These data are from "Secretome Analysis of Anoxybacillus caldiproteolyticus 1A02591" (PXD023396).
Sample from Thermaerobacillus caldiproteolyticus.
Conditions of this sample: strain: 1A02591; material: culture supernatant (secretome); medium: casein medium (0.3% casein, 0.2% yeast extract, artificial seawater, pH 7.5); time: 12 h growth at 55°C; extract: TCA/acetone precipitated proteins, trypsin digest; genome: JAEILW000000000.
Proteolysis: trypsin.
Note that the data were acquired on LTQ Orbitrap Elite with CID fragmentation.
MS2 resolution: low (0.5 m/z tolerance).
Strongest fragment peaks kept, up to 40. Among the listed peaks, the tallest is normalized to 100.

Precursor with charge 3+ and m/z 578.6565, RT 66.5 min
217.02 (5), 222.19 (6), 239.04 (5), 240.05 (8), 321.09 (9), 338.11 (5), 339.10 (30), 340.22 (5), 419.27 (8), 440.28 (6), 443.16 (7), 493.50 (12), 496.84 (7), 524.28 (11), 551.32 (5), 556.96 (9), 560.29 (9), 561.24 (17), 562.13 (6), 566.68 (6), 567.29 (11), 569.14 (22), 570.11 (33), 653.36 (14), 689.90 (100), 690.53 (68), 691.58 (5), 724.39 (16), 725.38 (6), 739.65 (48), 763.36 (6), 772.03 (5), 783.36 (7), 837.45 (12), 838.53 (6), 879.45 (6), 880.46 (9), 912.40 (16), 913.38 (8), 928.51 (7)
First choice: QKVPDETVLAEHLVR [very likely]
Mods: none; Monoisotopic mass: 1732.9472 Da; Error: +0.3 ppm; Intensity explained: 54%; Backbone bonds with an ion: 6 of 14; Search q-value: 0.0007; From protein: DNA polymerase I (polA, A0A7V9Z4B5); Precursor neutral mass: 1732.948 Da; Order taken from the database: Q1-K2, P4-V8, H12-R15
Fragment assignments:
689.90,y12(2+)
739.65,y13(2+)
339.10,b3-NH3
724.39,y6
653.36,y5
837.45,y7
493.50,y13(3+)
524.28,y4
880.46,b8-NH3
240.05,b2-NH3
419.27,y7(2+)
496.84,b9-H2O(2+)
879.45,b8-H2O
838.53,y7 M+1
725.38,y6 M+1
440.28,b8-H2O(2+)
338.11,b3-H2O
239.04,b2-H2O
551.32,b5-NH3